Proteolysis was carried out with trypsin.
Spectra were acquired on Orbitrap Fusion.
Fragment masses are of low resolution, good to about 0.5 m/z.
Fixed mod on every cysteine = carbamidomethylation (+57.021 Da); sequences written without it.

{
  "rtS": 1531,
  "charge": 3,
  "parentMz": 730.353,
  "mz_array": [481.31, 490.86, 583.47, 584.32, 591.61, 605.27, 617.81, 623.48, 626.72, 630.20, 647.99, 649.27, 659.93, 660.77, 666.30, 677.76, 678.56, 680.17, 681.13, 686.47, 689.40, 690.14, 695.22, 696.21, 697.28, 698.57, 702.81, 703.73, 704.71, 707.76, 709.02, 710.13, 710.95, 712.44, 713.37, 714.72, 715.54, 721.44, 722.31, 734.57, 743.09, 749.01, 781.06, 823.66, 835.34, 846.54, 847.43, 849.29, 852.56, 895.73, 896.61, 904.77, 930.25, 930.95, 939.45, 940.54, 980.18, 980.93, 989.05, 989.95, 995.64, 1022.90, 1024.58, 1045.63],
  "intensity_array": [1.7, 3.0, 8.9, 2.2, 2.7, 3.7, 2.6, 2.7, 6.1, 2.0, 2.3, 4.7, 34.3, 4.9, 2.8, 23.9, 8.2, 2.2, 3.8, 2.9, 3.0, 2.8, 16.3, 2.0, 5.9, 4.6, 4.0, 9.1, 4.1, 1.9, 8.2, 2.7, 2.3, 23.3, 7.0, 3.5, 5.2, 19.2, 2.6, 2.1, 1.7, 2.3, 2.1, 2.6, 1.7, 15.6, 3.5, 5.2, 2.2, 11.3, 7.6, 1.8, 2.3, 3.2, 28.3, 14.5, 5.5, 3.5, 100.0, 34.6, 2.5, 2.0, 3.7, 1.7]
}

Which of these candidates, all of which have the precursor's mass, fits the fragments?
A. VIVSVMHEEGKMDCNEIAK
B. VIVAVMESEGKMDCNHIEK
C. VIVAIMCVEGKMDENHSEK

It's A: VIVSVMHEEGKMDCNEIAK. Count the b and y ions that match: 16 for A, 5 for B and 6 for C.

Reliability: very strong, 99%
What each peak is: 583.47 (y10++), 659.93 (y17+++), 703.73 (y12-NH3++ or y12-H2O++), 712.44 (y12++), 846.54 (y14++), 849.29 (y7+), 895.73 (y15++), 939.45 (y16++), 989.05 (y17++), 1024.58 (b9+)